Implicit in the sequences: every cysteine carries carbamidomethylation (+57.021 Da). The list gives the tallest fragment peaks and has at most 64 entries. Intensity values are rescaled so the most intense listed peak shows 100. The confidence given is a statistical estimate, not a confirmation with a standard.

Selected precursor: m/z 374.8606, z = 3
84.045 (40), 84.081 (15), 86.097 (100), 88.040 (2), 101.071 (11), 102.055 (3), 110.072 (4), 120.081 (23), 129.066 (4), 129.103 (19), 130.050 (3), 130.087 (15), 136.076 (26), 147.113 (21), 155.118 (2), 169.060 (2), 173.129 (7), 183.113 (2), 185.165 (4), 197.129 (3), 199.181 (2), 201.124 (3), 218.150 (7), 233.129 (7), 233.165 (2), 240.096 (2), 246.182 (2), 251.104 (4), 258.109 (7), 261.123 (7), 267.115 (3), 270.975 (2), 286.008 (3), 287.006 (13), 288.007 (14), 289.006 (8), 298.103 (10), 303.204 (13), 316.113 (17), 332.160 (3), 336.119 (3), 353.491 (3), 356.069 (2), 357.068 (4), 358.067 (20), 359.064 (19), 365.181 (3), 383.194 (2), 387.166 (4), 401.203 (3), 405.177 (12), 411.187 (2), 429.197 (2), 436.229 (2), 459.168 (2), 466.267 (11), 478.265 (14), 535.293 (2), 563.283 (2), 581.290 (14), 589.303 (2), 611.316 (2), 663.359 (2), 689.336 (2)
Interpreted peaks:
y1 +K	147.113
y2 +V	246.182
y3 +G	303.204
y4 +Y	466.267
y5 +D	581.290
b3 +EGE	316.113
b4 +I	429.197
y1-H2O	129.103
y1-NH3	130.087
y5-H2O	563.283
b2-H2O	169.060
b3-H2O	298.103
b4-H2O	411.187
a1	102.055
a4	401.203
internal DYG	336.119
imm(E-H2O)	84.045
imm(K-NH3)	84.081
imm(L/I)	86.097
imm(D)	88.040
imm(Y)	136.076
Proposed peptide: EGEIIDYGVK - firm, 99%
Precursor mass error: -0.4 ppm; Matched intensity: 57%; Bond coverage: 7 of 9; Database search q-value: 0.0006; Species: Helicobacter pylori; Neutral mass: 1121.560 Da

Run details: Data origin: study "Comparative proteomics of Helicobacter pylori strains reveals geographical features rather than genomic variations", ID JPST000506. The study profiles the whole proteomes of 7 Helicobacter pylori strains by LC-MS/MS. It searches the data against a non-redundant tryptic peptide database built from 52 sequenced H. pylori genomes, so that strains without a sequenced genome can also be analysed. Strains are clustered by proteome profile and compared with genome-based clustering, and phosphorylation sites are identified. The sample: organism: Helicobacter pylori. The sample was digested using trypsin.